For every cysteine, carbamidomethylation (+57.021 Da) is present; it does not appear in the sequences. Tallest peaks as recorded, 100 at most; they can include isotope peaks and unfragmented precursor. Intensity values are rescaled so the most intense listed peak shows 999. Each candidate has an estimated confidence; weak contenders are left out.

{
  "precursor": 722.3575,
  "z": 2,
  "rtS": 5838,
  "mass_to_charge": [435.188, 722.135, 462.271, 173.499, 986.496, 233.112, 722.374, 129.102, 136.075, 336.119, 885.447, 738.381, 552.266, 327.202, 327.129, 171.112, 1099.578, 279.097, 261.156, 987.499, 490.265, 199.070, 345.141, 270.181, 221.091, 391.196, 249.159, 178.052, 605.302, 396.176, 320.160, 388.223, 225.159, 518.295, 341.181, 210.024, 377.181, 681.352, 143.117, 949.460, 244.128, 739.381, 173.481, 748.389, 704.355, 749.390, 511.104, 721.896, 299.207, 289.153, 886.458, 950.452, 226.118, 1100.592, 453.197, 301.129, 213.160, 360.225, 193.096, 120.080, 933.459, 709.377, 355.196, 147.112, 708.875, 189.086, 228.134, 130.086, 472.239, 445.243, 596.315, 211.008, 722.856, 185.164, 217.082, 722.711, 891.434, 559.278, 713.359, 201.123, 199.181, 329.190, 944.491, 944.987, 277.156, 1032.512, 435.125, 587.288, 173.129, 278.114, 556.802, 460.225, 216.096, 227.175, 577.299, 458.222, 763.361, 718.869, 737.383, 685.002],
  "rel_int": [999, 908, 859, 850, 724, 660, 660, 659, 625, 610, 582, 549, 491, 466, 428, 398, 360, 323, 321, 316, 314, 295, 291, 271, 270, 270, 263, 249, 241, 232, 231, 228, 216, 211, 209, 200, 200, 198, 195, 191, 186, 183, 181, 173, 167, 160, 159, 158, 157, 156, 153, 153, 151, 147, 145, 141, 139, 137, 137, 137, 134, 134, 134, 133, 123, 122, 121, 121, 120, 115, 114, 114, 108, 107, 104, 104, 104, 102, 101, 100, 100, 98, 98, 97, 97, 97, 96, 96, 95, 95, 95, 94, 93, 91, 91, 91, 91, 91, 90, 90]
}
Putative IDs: {"DTQLTFGYGTVNK": "confident"}
Modifications: none | Elemental formula: C64H98N16O22 | Calculated monoisotopic mass: 1442.7042 Da | Error: -2.6 ppm | Backbone bonds with an ion: 10 of 12 | Neutral mass: 1442.700 Da
Peak assignments:
m/z 986.496: y9
m/z 129.102: y1-H2O
m/z 136.075: Y immonium
m/z 885.447: y8
m/z 738.381: y7
m/z 327.129: b3-H2O
m/z 1099.578: y10
m/z 261.156: y2
m/z 987.499: y9 iso1
m/z 490.265: QLTF internal
m/z 199.070: b2-H2O
m/z 345.141: b3
m/z 518.295: y5
m/z 341.181: y6++
m/z 681.352: y6
m/z 244.128: y2-NH3
m/z 739.381: y7 iso1
m/z 886.458: y8 iso1
m/z 360.225: y3
m/z 120.080: F immonium
m/z 147.112: y1
m/z 189.086: a2
m/z 130.086: y1-NH3
m/z 217.082: b2
m/z 559.278: b5
m/z 713.359: precursor-H2O++
m/z 278.114: GYG internal
m/z 458.222: b4
m/z 763.361: b7

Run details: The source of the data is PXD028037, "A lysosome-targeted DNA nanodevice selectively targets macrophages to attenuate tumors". Sample source (organism): Mus musculus. The proteins underwent trypsin digestion. Instrument = Orbitrap Fusion Lumos; fragmentation = HCD.